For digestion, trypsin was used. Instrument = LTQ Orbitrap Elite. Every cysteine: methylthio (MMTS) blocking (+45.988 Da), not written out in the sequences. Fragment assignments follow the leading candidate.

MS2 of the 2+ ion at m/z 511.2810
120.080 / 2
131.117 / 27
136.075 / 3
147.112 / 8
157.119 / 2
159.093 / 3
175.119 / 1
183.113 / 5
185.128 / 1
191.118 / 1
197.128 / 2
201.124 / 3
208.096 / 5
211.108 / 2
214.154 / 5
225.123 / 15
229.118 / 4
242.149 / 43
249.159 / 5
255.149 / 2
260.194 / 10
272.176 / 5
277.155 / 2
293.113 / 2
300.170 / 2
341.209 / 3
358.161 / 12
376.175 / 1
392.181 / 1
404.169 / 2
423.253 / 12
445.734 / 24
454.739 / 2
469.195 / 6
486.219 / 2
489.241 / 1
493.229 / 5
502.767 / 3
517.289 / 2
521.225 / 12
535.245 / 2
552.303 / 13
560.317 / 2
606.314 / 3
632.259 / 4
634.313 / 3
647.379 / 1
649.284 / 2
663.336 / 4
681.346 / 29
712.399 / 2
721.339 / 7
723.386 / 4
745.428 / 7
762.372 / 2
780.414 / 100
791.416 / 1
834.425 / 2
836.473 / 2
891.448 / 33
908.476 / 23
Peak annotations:
immonium Y 136.075
y1 147.112
internal-VE-CO 201.124
internal-VE-H2O 211.108
a2 214.154
b2-NH3 225.123
internal-VE 229.118
b2 242.149
internal-YI-CO 249.159
y2 260.194
internal-YI 277.155
internal-EY 293.113
internal-VEE 358.161
y7-H2O²⁺ 445.734
y7²⁺ 454.739
internal-QVEE 486.219
prec-NH3²⁺ 502.767
internal-VEEY 521.225
y4 552.303
y5-H2O 663.336
y5 681.346
b6 762.372
y6 780.414
y7-NH3 891.448
y7 908.476
Assignment: LQVEEYIK
P(correct): 0.99
Also possible: none close
Modified residues: none
Monoisotopic mass: 1020.5492 Da
Precursor mass error: -1.7 ppm
Intensity explained: 73%
Order taken from the database: E5-Y6